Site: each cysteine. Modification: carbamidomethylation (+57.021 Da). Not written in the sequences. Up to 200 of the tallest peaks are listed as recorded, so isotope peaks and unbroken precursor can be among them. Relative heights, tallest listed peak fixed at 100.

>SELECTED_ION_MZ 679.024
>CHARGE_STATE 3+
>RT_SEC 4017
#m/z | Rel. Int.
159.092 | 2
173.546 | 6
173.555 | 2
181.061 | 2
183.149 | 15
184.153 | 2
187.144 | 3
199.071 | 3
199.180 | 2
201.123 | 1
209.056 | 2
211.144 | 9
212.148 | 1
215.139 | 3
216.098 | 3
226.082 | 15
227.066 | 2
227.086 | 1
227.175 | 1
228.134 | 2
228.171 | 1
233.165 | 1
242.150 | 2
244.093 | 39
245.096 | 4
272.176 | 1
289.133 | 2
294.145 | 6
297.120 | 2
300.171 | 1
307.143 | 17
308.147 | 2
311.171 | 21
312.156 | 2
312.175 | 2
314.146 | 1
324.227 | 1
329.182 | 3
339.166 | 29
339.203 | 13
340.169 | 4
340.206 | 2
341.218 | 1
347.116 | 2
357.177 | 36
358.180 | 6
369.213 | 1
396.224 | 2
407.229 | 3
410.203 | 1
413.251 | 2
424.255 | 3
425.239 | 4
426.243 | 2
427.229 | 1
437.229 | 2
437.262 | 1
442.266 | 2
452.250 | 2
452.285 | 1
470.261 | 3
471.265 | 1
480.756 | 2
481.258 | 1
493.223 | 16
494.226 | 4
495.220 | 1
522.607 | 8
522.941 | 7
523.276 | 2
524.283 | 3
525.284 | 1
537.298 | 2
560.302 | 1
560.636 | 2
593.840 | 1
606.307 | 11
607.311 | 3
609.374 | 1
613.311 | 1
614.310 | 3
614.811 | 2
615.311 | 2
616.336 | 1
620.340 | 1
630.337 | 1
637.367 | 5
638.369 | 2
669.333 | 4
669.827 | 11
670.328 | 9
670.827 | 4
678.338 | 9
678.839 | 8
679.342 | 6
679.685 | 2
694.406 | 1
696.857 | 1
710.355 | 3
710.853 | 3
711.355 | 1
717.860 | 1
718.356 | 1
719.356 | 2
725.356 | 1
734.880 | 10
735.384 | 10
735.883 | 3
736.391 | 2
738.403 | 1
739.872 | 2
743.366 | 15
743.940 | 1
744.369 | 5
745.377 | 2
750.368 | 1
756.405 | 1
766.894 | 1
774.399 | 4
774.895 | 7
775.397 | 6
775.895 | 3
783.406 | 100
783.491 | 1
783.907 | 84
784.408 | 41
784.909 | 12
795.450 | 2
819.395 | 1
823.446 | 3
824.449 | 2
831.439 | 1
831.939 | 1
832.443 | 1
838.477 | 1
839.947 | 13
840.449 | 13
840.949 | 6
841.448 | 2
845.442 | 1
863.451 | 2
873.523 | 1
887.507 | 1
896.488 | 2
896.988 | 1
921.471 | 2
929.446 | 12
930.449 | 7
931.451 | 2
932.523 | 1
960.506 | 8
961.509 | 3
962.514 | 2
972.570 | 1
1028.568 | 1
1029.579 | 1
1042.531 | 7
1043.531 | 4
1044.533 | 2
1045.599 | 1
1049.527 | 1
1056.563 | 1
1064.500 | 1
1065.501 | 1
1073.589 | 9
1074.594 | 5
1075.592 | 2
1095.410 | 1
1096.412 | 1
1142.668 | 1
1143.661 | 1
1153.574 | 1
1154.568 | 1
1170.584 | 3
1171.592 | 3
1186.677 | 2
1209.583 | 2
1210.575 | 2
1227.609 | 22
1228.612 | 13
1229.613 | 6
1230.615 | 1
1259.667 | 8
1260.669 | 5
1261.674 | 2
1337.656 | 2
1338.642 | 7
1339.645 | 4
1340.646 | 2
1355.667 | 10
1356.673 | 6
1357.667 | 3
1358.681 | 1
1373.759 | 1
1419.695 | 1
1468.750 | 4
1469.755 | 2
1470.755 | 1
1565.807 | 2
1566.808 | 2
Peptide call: ENLLPLQGQLWHLWCK
Confidence in the match: 99%
Modifications: only the fixed ones | Molecular formula: C95H143N25O23S | Cleavages seen: 13 of 15 | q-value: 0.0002 | Precursor neutral mass: 2034.050 Da
Peak labels: 159.092 [Imm-W] | 183.149 [internal LP-CO] | 184.153 [internal LP-CO 13C] | 199.180 [internal LL-CO] | 211.144 [internal LP] | 212.148 [internal LP 13C] | 216.098 [a2] | 226.082 [b2-H2O] | 227.066 [b2-NH3] | 227.086 [b2-H2O 13C] | 227.175 [internal LL] | 228.134 [internal NL] | 242.150 [internal LQ] | 244.093 [b2] | 245.096 [b2 13C] | 272.176 [internal LW-CO] | 289.133 [y2-H2O] | 300.171 [internal LW] | 307.143 [y2] | 308.147 [y2 13C] | 314.146 [internal QGQ] | 324.227 [internal LLP] | 329.182 [a3] | 339.166 [b3-H2O] | 339.203 [internal PLQ] | 340.169 [b3-H2O 13C] | 340.206 [internal PLQ 13C] | 341.218 [internal NLL] | 347.116 [internal WC] | 357.177 [b3] | 358.180 [b3 13C] | 396.224 [internal PLQG] | 427.229 [internal LQGQ] | 437.229 [internal LWH] | 442.266 [a4] | 452.250 [b4-H2O] | 452.285 [internal LPLQ] | 470.261 [b4] | 471.265 [b4 13C] | 493.223 [y3] | 494.226 [y3 13C] | 524.283 [internal PLQGQ] | 525.284 [internal PLQGQ 13C] | 560.302 [y13+++] | 560.636 [y13+++ 13C] | 606.307 [y4] | 607.311 [y4 13C] | 614.310 [y9++] | 614.811 [y9++ 13C] | 615.311 [y9++ 13C2] | 637.367 [internal PLQGQL] | 638.369 [internal PLQGQL 13C] | 669.827 [y10-NH3++] | 670.328 [y10-NH3++ 13C] | 670.827 [y10-NH3++ 13C2] | 734.880 [y11++] | 735.384 [y11++ 13C] | 735.883 [y11++ 13C2] | 743.366 [y5] | 744.369 [y5 13C] | 745.377 [y5 13C2] | 774.895 [y12-NH3++] | 775.397 [y12-NH3++ 13C] | 775.895 [y12-NH3++ 13C2] | 783.406 [y12++] | 783.907 [y12++ 13C] | 784.408 [y12++ 13C2] | 784.909 [y12++ 13C3] | 831.439 [y13-NH3++] | 831.939 [y13-NH3++ 13C] | 832.443 [y13-NH3++ 13C2] | 839.947 [y13++] | 840.449 [y13++ 13C] | 840.949 [y13++ 13C2] | 841.448 [y13++ 13C3] | 896.488 [y14++] | 896.988 [y14++ 13C] | 929.446 [y6] | 930.449 [y6 13C] | 931.451 [y6 13C2] | 1042.531 [y7] | 1043.531 [y7 13C] | 1044.533 [y7 13C2] | 1170.584 [y8] | 1171.592 [y8 13C] | 1227.609 [y9] | 1228.612 [y9 13C] | 1229.613 [y9 13C2] | 1230.615 [y9 13C3] | 1338.642 [y10-NH3] | 1339.645 [y10-NH3 13C] | 1340.646 [y10-NH3 13C2] | 1355.667 [y10] | 1356.673 [y10 13C] | 1357.667 [y10 13C2] | 1358.681 [y10 13C3] | 1468.750 [y11] | 1469.755 [y11 13C] | 1470.755 [y11 13C2] | 1565.807 [y12] | 1566.808 [y12 13C]

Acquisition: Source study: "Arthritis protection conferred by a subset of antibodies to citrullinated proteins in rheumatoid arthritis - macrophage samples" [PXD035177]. Species: Mus musculus. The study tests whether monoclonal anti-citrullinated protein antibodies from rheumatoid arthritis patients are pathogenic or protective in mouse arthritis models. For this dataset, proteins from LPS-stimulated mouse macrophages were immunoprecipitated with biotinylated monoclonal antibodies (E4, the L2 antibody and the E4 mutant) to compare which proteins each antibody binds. The sample: material: macrophage protein extract; treatment: LPS stimulation overnight; dose: 500 ng/ml LPS; extract: immunoprecipitation with biotinylated monoclonal antibody. Cleavage enzyme: trypsin. Acquisition details: instrument Orbitrap Fusion Lumos, fragmentation HCD.